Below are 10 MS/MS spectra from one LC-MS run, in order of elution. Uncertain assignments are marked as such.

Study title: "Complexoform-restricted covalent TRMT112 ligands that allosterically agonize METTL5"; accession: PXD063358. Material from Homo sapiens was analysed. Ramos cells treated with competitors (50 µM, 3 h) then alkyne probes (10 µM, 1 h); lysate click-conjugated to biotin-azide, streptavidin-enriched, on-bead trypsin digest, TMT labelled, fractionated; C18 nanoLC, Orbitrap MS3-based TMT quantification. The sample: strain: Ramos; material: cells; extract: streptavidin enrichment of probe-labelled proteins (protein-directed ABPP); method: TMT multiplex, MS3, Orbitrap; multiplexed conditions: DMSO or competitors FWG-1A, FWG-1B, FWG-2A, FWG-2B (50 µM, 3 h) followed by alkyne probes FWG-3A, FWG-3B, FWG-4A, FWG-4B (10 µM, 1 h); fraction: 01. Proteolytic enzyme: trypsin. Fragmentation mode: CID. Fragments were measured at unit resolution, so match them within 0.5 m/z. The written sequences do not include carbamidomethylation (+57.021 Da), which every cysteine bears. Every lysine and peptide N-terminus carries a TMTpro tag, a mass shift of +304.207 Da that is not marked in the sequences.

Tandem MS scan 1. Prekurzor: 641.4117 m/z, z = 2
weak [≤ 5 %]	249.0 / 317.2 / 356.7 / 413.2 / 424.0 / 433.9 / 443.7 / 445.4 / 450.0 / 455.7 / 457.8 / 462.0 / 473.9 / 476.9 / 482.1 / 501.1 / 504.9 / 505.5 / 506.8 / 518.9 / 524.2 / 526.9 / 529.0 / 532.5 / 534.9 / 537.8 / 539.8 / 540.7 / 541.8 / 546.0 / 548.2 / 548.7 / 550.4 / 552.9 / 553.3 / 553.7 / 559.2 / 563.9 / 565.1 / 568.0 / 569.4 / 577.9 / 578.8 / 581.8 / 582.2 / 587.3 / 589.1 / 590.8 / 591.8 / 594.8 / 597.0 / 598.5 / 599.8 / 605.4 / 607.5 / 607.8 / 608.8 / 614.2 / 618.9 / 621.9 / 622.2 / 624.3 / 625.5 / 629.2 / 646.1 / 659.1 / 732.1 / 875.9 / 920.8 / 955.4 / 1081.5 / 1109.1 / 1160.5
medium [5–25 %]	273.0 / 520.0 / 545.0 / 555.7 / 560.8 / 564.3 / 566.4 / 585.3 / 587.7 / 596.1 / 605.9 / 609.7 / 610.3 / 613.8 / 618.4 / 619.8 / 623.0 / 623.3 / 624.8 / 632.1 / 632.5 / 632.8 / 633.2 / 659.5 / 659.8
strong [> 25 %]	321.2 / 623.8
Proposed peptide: unassigned

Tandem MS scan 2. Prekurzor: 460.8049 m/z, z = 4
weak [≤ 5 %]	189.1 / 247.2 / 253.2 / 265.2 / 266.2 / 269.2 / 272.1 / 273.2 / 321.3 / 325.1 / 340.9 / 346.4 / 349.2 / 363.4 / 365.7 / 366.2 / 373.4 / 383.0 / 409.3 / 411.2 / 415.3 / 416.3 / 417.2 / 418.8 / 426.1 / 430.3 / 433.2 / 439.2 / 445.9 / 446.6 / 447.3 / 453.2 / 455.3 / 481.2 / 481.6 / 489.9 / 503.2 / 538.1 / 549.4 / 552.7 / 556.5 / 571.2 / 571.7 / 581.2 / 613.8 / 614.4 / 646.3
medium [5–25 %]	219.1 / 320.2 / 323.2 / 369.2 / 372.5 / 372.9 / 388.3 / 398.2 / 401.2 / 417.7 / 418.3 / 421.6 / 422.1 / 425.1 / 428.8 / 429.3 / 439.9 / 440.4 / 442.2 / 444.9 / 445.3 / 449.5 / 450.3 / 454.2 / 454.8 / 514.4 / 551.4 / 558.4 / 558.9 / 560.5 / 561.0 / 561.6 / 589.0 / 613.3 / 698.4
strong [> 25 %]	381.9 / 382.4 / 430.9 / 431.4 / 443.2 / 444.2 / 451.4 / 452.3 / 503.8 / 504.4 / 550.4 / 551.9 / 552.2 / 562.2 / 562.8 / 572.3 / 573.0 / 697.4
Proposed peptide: KVAVHFVK [probable, 90%]
Formula: C69[13C]21H149N15[15N]6O18; Precursor error: -0.6 ppm; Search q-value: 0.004
Peaks accounted for: y1 = 451.4, y2 = 550.4, y3 = 697.4, y4^2+ = 417.7, y7^2+ = 552.2, b3^2+ = 454.2, b4^2+ = 503.8, b5^2+ = 572.3, b5^3+ = 381.9, y2 isotope = 551.4, y3 isotope = 698.4

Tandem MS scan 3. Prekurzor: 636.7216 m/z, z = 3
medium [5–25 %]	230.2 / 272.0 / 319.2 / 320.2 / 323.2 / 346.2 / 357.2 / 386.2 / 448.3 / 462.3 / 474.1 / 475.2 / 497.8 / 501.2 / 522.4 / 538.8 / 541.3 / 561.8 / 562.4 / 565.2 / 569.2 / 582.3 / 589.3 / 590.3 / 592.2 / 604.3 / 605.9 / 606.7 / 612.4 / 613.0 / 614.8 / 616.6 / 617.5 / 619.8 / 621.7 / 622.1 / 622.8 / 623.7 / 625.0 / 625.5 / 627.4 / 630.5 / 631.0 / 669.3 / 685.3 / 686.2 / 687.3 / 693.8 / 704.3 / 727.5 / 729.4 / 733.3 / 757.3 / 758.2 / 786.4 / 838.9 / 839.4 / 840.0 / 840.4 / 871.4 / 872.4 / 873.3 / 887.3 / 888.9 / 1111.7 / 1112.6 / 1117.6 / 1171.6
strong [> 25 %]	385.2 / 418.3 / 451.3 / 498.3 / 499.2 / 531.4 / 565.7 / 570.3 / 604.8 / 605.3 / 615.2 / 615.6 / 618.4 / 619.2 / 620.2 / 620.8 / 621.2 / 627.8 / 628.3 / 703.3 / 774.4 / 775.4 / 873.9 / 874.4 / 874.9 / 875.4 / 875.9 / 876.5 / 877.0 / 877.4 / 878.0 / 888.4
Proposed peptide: unidentified

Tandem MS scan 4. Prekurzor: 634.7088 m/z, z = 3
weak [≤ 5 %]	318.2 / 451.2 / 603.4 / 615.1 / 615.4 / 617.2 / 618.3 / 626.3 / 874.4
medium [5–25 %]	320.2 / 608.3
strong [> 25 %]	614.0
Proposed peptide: not identified

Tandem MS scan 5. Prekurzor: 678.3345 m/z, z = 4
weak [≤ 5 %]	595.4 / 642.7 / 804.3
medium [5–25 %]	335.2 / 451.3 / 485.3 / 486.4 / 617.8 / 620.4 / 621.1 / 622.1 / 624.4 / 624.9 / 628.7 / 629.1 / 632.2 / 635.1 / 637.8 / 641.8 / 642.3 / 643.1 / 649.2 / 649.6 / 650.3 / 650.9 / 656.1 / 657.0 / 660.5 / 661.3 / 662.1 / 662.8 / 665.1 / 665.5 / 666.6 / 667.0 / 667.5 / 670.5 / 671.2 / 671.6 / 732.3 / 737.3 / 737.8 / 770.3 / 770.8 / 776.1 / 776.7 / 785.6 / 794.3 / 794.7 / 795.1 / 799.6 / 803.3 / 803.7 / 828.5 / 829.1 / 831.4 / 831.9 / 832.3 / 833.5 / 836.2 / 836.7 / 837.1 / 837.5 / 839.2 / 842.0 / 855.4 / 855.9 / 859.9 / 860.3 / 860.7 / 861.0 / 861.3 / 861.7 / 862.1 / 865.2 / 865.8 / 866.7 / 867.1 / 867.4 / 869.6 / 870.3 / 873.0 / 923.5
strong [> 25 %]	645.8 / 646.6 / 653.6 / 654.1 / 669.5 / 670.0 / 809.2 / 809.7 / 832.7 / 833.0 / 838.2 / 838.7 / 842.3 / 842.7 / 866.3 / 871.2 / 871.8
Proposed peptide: unidentified

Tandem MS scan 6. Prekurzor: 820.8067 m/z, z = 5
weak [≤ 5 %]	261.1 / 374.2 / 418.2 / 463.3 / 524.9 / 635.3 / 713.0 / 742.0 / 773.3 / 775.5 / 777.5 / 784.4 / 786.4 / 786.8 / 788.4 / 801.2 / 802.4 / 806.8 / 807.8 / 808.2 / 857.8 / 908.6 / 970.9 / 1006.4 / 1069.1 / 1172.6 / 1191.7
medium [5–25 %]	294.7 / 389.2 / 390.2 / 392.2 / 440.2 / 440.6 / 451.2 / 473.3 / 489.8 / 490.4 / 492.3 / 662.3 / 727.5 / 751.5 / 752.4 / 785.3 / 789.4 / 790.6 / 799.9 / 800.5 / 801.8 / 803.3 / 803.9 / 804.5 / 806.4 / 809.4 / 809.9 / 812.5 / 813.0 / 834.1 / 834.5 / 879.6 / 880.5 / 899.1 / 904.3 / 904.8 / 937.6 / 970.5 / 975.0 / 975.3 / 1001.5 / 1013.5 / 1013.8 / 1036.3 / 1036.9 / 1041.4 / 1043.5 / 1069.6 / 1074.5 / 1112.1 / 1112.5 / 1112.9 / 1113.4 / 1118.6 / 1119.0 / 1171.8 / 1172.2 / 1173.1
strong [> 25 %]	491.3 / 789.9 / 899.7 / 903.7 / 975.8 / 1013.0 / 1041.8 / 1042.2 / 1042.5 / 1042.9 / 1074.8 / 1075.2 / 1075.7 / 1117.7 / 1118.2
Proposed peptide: unassigned

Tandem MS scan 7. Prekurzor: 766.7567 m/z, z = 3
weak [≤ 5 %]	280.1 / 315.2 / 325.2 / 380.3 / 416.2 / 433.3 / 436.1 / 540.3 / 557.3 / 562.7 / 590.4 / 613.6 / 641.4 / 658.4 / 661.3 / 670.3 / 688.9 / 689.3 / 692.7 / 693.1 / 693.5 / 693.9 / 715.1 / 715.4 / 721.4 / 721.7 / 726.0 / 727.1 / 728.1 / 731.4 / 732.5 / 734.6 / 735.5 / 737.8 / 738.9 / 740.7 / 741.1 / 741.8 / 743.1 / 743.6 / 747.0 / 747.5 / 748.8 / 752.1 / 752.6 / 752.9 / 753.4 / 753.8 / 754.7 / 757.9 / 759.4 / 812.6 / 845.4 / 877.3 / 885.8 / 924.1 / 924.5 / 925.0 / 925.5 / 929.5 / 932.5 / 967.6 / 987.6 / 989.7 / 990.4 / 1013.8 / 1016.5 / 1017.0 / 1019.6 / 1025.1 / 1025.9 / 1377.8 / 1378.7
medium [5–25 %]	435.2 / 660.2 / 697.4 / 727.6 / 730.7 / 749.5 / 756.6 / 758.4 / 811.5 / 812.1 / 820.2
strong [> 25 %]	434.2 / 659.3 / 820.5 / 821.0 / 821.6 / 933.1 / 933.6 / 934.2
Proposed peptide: LRPLLSQLGGNSVPQPGCT [probable, 95%]
Formula: C93[13C]7H169N27[15N]2O30S; Precursor error: -0.2 ppm; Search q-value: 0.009
Peaks accounted for: y4 = 434.2, y6 = 659.3, y7 = 758.4, b11^2+ = 727.6, b13^2+ = 821.0, b15^2+ = 933.1, b13-H2O^2+ = 811.5, a4 = 756.6, y4 isotope = 435.2, y6 isotope = 660.2, y7 isotope = 759.4

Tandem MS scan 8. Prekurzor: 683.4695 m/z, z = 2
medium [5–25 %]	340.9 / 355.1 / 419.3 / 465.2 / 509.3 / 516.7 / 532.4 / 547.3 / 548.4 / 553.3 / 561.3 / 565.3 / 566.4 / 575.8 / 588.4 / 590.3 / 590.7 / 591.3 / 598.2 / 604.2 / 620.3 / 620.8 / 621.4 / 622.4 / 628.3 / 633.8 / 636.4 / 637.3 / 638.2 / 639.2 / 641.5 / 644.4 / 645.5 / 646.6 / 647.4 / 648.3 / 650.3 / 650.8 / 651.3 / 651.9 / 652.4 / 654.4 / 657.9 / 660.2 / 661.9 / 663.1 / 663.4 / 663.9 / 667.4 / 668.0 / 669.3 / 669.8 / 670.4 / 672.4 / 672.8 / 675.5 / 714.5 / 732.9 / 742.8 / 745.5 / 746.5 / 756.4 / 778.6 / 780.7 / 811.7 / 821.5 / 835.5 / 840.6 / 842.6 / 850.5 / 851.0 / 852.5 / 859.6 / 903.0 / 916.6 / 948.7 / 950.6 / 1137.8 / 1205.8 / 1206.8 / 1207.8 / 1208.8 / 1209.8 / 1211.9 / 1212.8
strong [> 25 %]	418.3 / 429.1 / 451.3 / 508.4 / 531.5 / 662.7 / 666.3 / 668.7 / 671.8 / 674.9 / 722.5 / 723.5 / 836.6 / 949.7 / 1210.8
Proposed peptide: LIITLGK [probable, 85%]
Formula: C52[13C]14H118N10[15N]4O15; Precursor error: -0.6 ppm; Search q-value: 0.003
Peaks accounted for: y1 = 451.3, y2 = 508.4, y3 = 621.4, y4 = 722.5, y5 = 835.5, y6 = 948.7, b1 = 418.3, b2 = 531.5, b3 = 644.4, b4 = 745.5, b5-H2O = 840.6, y2 isotope = 509.3, y3 isotope = 622.4

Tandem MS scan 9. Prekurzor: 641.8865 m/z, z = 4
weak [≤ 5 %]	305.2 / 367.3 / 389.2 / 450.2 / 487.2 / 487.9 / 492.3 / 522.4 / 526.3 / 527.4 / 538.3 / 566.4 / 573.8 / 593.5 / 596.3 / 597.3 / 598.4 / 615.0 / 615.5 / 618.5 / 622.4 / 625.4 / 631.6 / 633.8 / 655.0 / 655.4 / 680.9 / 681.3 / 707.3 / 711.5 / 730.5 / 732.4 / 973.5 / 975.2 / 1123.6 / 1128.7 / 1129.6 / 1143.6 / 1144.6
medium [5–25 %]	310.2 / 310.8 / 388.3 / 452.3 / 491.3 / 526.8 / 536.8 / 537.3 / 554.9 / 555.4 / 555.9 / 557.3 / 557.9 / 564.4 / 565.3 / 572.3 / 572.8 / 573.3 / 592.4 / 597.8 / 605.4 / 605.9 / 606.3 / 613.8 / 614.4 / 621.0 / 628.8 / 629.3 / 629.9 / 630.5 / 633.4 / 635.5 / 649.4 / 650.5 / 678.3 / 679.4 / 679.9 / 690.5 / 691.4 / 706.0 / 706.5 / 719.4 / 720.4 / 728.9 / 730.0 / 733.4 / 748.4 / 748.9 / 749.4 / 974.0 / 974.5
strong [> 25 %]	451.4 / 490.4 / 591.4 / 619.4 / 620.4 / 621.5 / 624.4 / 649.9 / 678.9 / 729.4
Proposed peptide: unassigned

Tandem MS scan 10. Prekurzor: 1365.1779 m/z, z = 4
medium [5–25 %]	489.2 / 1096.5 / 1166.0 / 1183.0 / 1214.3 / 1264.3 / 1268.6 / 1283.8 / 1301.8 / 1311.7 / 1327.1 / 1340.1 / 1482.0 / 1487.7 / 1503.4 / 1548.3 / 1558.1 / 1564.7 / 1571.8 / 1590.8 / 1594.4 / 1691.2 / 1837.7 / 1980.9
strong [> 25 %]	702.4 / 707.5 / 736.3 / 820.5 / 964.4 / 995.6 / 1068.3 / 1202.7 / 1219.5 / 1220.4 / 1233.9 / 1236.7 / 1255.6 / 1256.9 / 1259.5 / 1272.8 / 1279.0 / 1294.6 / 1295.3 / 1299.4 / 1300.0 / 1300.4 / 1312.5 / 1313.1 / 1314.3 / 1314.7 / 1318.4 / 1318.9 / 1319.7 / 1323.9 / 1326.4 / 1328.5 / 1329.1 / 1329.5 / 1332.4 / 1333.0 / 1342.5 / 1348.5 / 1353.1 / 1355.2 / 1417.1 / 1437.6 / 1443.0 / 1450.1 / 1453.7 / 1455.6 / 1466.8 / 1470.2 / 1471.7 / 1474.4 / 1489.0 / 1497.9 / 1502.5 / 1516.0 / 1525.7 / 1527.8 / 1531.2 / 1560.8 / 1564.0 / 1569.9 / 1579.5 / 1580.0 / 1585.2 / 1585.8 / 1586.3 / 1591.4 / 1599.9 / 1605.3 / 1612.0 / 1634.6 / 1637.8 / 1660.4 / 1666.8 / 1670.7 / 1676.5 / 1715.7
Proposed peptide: unidentified